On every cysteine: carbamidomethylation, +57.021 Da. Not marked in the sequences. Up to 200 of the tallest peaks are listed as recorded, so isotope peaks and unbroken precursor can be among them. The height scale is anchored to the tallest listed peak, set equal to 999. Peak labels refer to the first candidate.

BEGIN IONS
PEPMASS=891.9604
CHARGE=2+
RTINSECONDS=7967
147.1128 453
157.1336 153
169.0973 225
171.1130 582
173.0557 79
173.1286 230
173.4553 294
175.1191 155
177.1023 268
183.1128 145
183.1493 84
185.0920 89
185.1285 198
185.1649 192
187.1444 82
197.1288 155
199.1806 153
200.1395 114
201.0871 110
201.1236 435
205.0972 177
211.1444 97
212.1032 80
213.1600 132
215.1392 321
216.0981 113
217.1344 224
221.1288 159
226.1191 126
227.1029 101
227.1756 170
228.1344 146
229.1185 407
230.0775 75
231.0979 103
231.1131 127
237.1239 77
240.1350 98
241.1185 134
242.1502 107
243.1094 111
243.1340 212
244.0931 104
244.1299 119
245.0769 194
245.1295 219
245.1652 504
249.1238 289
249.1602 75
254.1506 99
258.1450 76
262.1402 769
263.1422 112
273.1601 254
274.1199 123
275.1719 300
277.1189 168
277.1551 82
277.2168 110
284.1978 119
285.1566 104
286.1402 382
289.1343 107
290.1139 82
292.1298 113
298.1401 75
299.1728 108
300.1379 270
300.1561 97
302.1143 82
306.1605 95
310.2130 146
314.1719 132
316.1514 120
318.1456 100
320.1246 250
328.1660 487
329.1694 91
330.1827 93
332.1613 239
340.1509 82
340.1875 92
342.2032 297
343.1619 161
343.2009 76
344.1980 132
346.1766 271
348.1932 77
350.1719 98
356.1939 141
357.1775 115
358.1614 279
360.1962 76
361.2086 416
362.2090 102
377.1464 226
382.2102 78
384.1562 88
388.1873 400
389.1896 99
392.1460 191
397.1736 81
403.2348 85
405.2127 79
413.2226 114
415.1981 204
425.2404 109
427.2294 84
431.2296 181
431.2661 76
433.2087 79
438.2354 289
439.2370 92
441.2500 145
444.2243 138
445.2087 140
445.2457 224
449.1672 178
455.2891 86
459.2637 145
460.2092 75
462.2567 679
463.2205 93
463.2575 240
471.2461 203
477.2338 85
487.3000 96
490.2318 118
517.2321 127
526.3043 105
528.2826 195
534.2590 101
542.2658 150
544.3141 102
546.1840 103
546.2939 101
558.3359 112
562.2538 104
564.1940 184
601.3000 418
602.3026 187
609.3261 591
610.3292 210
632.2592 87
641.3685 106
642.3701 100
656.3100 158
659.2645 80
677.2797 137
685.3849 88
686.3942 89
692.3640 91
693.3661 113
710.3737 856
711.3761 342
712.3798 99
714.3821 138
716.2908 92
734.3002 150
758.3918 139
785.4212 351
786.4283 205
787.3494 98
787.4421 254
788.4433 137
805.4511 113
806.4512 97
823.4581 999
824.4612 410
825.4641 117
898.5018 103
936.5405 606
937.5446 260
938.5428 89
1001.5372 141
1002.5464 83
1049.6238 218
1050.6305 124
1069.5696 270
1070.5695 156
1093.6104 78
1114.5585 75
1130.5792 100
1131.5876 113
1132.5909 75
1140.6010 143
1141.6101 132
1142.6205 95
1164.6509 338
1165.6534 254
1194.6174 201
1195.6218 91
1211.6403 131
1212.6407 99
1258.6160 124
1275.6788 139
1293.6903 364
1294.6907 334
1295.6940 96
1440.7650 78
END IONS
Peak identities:
- 147.1128: y1
- 262.1402: y2
- 361.2086: y3
- 462.2567: y4
- 609.3261: y5
- 710.3737: y6
- 823.4581: y7
- 936.5405: y8
- 1049.6238: y9
- 1164.6509: y10
- 1293.6903: y11
- 1440.7650: y12
- 171.1130: b2
- 286.1402: b3
- 343.1619: b4
- 490.2318: b5
- 734.3002: b7
- 244.1299: y2-H2O
- 343.2009: y3-H2O
- 692.3640: y6-H2O
- 805.4511: y7-H2O
- 1275.6788: y11-H2O
- 716.2908: b7-H2O
- 258.1450: a3
- 298.1401: int(TVD-H2O)
- 316.1514: int(TVD)
- 320.1246: int(DGF)
- 330.1827: int(FTV-H2O)
- 332.1613: int(TFT-H2O)
- 340.1509: int(EDL-H2O)
- 342.2032: int(DLI)
- 344.1980: int(LTF-H2O)
- 348.1932: int(FTV)
- 350.1719: int(TFT)
- 358.1614: int(EDL)
- 362.2090: int(LTF)
- 392.1460: int(FED)
- 433.2087: int(LDGF)
- 449.1672: int(DGFE)
- 455.2891: int(DLIL)
- 463.2205: int(FTVD)
- 463.2575: int(LTFT)
- 471.2461: int(EDLI)
- 263.1422: y2 isotope
- 610.3292: y5 isotope
- 711.3761: y6 isotope
- 712.3798: y6 2nd isotope
- 806.4512: y7-H2O isotope
- 824.4612: y7 isotope
- 825.4641: y7 2nd isotope
- 937.5446: y8 isotope
- 938.5428: y8 2nd isotope
- 1050.6305: y9 isotope
- 1165.6534: y10 isotope
- 1294.6907: y11 isotope
- 1295.6940: y11 2nd isotope
Plausible peptides:
  GLDGFEDLILTFTVDK, probability 99%
Chemical formula: C82H127N17O27
Monoisotopic mass: 1781.9087 Da
Mass error: -1.4 ppm
Protein match: Lipoprotein (HMPREF0397_0096, D5RA61)
Protein positions: 182-197
Measured neutral mass: 1781.906 Da
Stretches of unproven order: G1-L2

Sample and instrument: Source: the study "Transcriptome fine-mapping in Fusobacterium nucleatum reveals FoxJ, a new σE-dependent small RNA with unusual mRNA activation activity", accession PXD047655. Species sampled: Fusobacterium nucleatum subsp. nucleatum ATCC 23726. Sample details: strain: ATCC 23726; material: cells; genome: NZ_CP028109.1. Proteins were subjected to digestion with trypsin. Fragmentation: HCD; instrument: Orbitrap Fusion.